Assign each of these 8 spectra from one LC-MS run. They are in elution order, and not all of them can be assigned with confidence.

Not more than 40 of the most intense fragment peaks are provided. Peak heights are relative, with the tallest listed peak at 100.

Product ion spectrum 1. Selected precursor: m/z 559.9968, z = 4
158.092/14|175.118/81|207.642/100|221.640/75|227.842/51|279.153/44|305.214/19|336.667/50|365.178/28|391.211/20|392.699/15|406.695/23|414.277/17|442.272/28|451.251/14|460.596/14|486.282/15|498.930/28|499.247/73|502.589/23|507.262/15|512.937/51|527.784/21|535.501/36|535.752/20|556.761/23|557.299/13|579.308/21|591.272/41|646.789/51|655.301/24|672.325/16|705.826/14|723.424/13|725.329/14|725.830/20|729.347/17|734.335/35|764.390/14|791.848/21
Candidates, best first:
* [TMTpro]-HDDGTQS[Phospho]DSENAGAHRR - 75%
* [TMTpro]-HDDGT[Phospho]QSDSENAGAHRR - 20%
Too few site-determining ions to place the modification firmly.
Protein's organism: Homo sapiens
What each peak is under the best match:
158.092/14 y1-NH3|175.118/81 y1|207.642/100 n/a|221.640/75 b1^2+|227.842/51 n/a|279.153/44 b2^2+|305.214/19 whole tag|336.667/50 b3^2+|365.178/28 b4^2+|391.211/20 y7^2+|392.699/15 n/a|406.695/23 b5-H2O^2+|414.277/17 a1|442.272/28 b1|451.251/14 y3-NH3|460.596/14 n/a|486.282/15 n/a|498.930/28 n/a|499.247/73 y9^2+|502.589/23 n/a|507.262/15 n/a|512.937/51 n/a|527.784/21 n/a|535.501/36 parent-H3PO4^4+|535.752/20 parent-H3PO4^4+ M+1|556.761/23 y10^2+|557.299/13 b2|579.308/21 y5-NH3|591.272/41 y11-H3PO4^2+|646.789/51 n/a|655.301/24 y12-H3PO4^2+|672.325/16 b3|705.826/14 y13-H3PO4^2+|723.424/13 n/a|725.329/14 n/a|725.830/20 n/a|729.347/17 b4|734.335/35 y14-H3PO4^2+|764.390/14 y7-NH3|791.848/21 y15-H3PO4^2+

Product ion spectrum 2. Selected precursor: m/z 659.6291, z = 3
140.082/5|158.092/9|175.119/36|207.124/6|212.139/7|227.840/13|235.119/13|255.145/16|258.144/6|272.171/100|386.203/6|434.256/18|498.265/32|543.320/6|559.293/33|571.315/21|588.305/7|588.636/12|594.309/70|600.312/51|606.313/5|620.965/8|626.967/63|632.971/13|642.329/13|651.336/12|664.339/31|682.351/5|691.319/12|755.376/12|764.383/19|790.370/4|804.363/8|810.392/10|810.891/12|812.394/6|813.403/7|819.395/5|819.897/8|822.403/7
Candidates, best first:
* [TMTpro]-EHPHSRS[Phospho]PS[Phospho]PEPR - 80%
* [TMTpro]-EHPHS[Phospho]RSPS[Phospho]PEPR - 10%
* [TMTpro]-EHPHS[Phospho]RS[Phospho]PSPEPR - 5%
Too few site-determining ions to place the modification firmly.
Protein's organism: Homo sapiens
What each peak is under the best match:
140.082/5 n/a|158.092/9 y1-NH3|175.119/36 y1|207.124/6 int(HP-CO)|212.139/7 n/a|227.840/13 n/a|235.119/13 int(HP)|255.145/16 y2-NH3|258.144/6 n/a|272.171/100 y2|386.203/6 n/a|434.256/18 b1|498.265/32 y4|543.320/6 a2|559.293/33 b7-H3PO4^2+|571.315/21 b2|588.305/7 n/a|588.636/12 n/a|594.309/70 n/a|600.312/51 n/a|606.313/5 n/a|620.965/8 n/a|626.967/63 parent-H3PO4^3+|632.971/13 n/a|642.329/13 n/a|651.336/12 n/a|664.339/31 y6-H3PO4|682.351/5 n/a|691.319/12 b9-H3PO4^2+|755.376/12 n/a|764.383/19 n/a|790.370/4 n/a|804.363/8 b11-H3PO4^2+|810.392/10 n/a|810.891/12 n/a|812.394/6 n/a|813.403/7 n/a|819.395/5 n/a|819.897/8 n/a|822.403/7 n/a

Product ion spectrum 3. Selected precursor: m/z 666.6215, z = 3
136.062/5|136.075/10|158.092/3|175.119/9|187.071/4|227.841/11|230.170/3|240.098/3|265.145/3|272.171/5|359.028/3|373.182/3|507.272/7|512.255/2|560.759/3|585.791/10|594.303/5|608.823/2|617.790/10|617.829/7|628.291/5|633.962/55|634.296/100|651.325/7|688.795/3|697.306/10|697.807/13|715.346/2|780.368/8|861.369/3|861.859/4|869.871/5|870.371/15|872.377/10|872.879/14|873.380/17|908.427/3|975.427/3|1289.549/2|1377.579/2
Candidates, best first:
* [TMTpro]-SDSGEQNYGERES[Phospho]R - 99%
Modifications: a TMTpro tag on the N-terminus and phosphorylation on S13 | Mass error: -1.1 ppm | Backbone bonds with an ion: 6 of 13 | Protein's organism: Homo sapiens
What each peak is:
136.062/5 n/a|136.075/10 imm(Y)|158.092/3 y1-NH3|175.119/9 y1|187.071/4 n/a|227.841/11 n/a|230.170/3 n/a|240.098/3 n/a|265.145/3 y4-H3PO4^2+|272.171/5 n/a|359.028/3 n/a|373.182/3 y3-H3PO4|507.272/7 b2|512.255/2 n/a|560.759/3 y9-H3PO4^2+|585.791/10 n/a|594.303/5 b3|608.823/2 n/a|617.790/10 n/a|617.829/7 n/a|628.291/5 n/a|633.962/55 parent-H3PO4^3+|634.296/100 parent-H3PO4^3+ M+1|651.325/7 b4|688.795/3 n/a|697.306/10 y12-H3PO4^2+|697.807/13 y12-H3PO4^2+ M+1|715.346/2 y6-H3PO4|780.368/8 b5|861.369/3 n/a|861.859/4 n/a|869.871/5 n/a|870.371/15 n/a|872.377/10 n/a|872.879/14 n/a|873.380/17 n/a|908.427/3 b6|975.427/3 n/a|1289.549/2 n/a|1377.579/2 n/a

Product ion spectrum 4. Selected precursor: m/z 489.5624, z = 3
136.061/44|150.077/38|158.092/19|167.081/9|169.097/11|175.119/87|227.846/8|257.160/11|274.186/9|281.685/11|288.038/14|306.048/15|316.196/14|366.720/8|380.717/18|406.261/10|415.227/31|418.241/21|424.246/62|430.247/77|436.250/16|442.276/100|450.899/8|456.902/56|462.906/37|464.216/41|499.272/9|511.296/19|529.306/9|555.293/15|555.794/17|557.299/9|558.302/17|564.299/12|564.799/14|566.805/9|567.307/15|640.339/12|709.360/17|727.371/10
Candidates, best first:
* [TMTpro]-TRS[Phospho]ES[Phospho]PAVR - 95%
Modifications: a TMTpro tag on the N-terminus, phosphorylation on S3 and phosphorylation on S5 | Mass error: +0.1 ppm | Backbone bonds with an ion: 5 of 8 | Protein's organism: Homo sapiens
What each peak is:
136.061/44 n/a|150.077/38 n/a|158.092/19 y1-NH3|167.081/9 n/a|169.097/11 int(PA)|175.119/87 y1|227.846/8 n/a|257.160/11 y2-NH3|274.186/9 y2|281.685/11 b2^2+|288.038/14 n/a|306.048/15 n/a|316.196/14 b3-H3PO4^2+|366.720/8 n/a|380.717/18 b4-H3PO4^2+|406.261/10 b1|415.227/31 n/a|418.241/21 n/a|424.246/62 n/a|430.247/77 n/a|436.250/16 n/a|442.276/100 y4|450.899/8 n/a|456.902/56 parent-H3PO4^3+|462.906/37 n/a|464.216/41 b5-H3PO4^2+|499.272/9 n/a|511.296/19 y5-H3PO4|529.306/9 n/a|555.293/15 n/a|555.794/17 n/a|557.299/9 n/a|558.302/17 n/a|564.299/12 n/a|564.799/14 n/a|566.805/9 n/a|567.307/15 n/a|640.339/12 y6-H3PO4|709.360/17 n/a|727.371/10 n/a

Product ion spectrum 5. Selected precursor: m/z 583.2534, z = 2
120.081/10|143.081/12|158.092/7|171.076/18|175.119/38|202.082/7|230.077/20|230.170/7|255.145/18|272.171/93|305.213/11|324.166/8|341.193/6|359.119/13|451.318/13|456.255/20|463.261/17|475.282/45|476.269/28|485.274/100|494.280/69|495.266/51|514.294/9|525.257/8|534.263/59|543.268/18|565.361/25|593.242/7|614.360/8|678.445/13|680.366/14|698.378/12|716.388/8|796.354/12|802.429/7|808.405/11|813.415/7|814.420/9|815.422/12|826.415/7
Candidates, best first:
* [TMTpro]-TS[Phospho]PGS[Phospho]PR - 95%
* [TMTpro]-T[Phospho]SPGS[Phospho]PR - 5%
Too few site-determining ions to place the modification firmly.
Modifications: a TMTpro tag on the N-terminus, phosphorylation on S2 and phosphorylation on S5 | Mass error: +1.7 ppm | Backbone bonds with an ion: 3 of 6
What each peak is under the best match:
120.081/10 n/a|143.081/12 n/a|158.092/7 y1-NH3|171.076/18 n/a|175.119/38 y1|202.082/7 n/a|230.077/20 n/a|230.170/7 n/a|255.145/18 y2-NH3|272.171/93 y2|305.213/11 whole tag|324.166/8 n/a|341.193/6 y3-H3PO4|359.119/13 n/a|451.318/13 n/a|456.255/20 n/a|463.261/17 n/a|475.282/45 b2-H3PO4|476.269/28 n/a|485.274/100 n/a|494.280/69 n/a|495.266/51 y5-H3PO4|514.294/9 n/a|525.257/8 n/a|534.263/59 parent-H3PO4^2+|543.268/18 n/a|565.361/25 n/a|593.242/7 y5|614.360/8 n/a|678.445/13 n/a|680.366/14 n/a|698.378/12 n/a|716.388/8 n/a|796.354/12 b5-H3PO4|802.429/7 n/a|808.405/11 n/a|813.415/7 n/a|814.420/9 n/a|815.422/12 n/a|826.415/7 n/a

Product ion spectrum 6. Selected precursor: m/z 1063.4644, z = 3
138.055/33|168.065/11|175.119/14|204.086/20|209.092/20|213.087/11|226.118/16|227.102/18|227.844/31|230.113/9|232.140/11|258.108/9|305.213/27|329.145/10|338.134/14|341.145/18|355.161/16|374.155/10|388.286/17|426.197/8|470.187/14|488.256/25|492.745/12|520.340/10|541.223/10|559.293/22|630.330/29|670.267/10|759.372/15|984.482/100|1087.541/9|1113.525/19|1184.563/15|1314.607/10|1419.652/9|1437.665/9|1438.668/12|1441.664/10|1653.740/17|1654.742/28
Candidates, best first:
* [Acetyl]-TTESGSDS[Phospho]ESK[TMTpro]PDQEAEPQEAAGAQGR - 25%
* [Acetyl]-TTESGS[Phospho]DSESK[TMTpro]PDQEAEPQEAAGAQGR - 20%
* [Acetyl]-TTESGSDSES[Phospho]K[TMTpro]PDQEAEPQEAAGAQGR - 20%
* [Acetyl]-TTES[Phospho]GSDSESK[TMTpro]PDQEAEPQEAAGAQGR - 20%
Too few site-determining ions to place the modification firmly.
Protein's organism: Homo sapiens
What each peak is under the best match:
138.055/33 n/a|168.065/11 n/a|175.119/14 y1|204.086/20 n/a|209.092/20 n/a|213.087/11 int(PD)|226.118/16 int(PQ)|227.102/18 b2-H2O|227.844/31 n/a|230.113/9 int(QE-CO)|232.140/11 y2|258.108/9 int(QE)|305.213/27 whole tag|329.145/10 int(QEA)|338.134/14 n/a|341.145/18 int(PDQ)|355.161/16 int(EPQ)|374.155/10 b3|388.286/17 n/a|426.197/8 int(AEPQ)|470.187/14 int(PDQE)|488.256/25 y5|492.745/12 y10^2+|520.340/10 int(SK[TMTpro])|541.223/10 int(PDQEA)|559.293/22 y6|630.330/29 y7|670.267/10 int(PDQEAE)|759.372/15 y8|984.482/100 y10|1087.541/9 n/a|1113.525/19 y11|1184.563/15 y12|1314.607/10 n/a|1419.652/9 n/a|1437.665/9 b11-H3PO4|1438.668/12 b11-H3PO4 M+1|1441.664/10 y14|1653.740/17 y16|1654.742/28 y16 M+1

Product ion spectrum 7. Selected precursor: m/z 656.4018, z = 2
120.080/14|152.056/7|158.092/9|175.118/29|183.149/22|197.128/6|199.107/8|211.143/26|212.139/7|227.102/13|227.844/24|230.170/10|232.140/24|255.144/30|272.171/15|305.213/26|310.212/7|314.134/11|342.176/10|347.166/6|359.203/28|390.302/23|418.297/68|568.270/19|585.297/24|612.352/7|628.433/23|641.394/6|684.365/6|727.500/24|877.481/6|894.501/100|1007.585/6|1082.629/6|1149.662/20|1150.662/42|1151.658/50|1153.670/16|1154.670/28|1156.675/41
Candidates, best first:
* [TMTpro]-LPLVPESPR - 99%
Modifications: a TMTpro tag on the N-terminus | Mass error: +0.6 ppm | Backbone bonds with an ion: 6 of 8 | Protein's organism: Homo sapiens
What each peak is:
120.080/14 n/a|152.056/7 n/a|158.092/9 y1-NH3|175.118/29 y1|183.149/22 int(PL-CO)|197.128/6 int(VP)|199.107/8 int(PE-CO)|211.143/26 int(PL)|212.139/7 n/a|227.102/13 int(PE)|227.844/24 n/a|230.170/10 n/a|232.140/24 n/a|255.144/30 y2-NH3|272.171/15 y2|305.213/26 whole tag|310.212/7 int(PLV)|314.134/11 int(PES)|342.176/10 y3-NH3|347.166/6 n/a|359.203/28 y3|390.302/23 a1|418.297/68 b1|568.270/19 y5-NH3|585.297/24 y5|612.352/7 n/a|628.433/23 b3|641.394/6 n/a|684.365/6 y6|727.500/24 b4|877.481/6 y8-NH3|894.501/100 y8|1007.585/6 n/a|1082.629/6 n/a|1149.662/20 n/a|1150.662/42 n/a|1151.658/50 n/a|1153.670/16 n/a|1154.670/28 n/a|1156.675/41 n/a

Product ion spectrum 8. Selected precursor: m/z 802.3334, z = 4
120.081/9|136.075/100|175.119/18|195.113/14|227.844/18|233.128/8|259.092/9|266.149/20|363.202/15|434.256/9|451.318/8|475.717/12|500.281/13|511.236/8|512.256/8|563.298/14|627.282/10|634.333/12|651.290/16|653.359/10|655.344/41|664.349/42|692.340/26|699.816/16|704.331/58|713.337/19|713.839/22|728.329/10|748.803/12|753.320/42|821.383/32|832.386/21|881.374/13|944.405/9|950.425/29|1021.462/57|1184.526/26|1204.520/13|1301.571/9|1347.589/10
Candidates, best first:
* [TMTpro]-EEEEEAYYPPAPPPYSETDS[Phospho]QAS[Phospho]R - 15%
* [TMTpro]-EEEEEAYYPPAPPPY[Phospho]SETDSQAS[Phospho]R - 15%
* [TMTpro]-EEEEEAYYPPAPPPYS[Phospho]ETDSQAS[Phospho]R - 10%
* [TMTpro]-EEEEEAYYPPAPPPYSET[Phospho]DSQAS[Phospho]R - 10%
Too few site-determining ions to place the modification firmly.
What each peak is under the best match:
120.081/9 n/a|136.075/100 imm(Y)|175.119/18 y1|195.113/14 int(PP)|227.844/18 n/a|233.128/8 n/a|259.092/9 int(EE)|266.149/20 int(PPA)|363.202/15 int(PPAP)|434.256/9 b1|451.318/8 n/a|475.717/12 n/a|500.281/13 n/a|511.236/8 n/a|512.256/8 n/a|563.298/14 b2|627.282/10 n/a|634.333/12 n/a|651.290/16 n/a|653.359/10 n/a|655.344/41 n/a|664.349/42 a3|692.340/26 b3|699.816/16 n/a|704.331/58 n/a|713.337/19 n/a|713.839/22 n/a|728.329/10 n/a|748.803/12 y13-H3PO4^2+|753.320/42 n/a|821.383/32 b4|832.386/21 n/a|881.374/13 y16-H3PO4^2+|944.405/9 n/a|950.425/29 b5|1021.462/57 b6|1184.526/26 b7|1204.520/13 n/a|1301.571/9 n/a|1347.589/10 b8

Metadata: organism=Homo sapiens. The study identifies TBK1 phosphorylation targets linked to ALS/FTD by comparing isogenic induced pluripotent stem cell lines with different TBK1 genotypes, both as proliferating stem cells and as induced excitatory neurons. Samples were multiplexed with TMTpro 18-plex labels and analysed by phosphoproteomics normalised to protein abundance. Proteins were proteolysed with trypsin. The spectra were recorded with HCD fragmentation.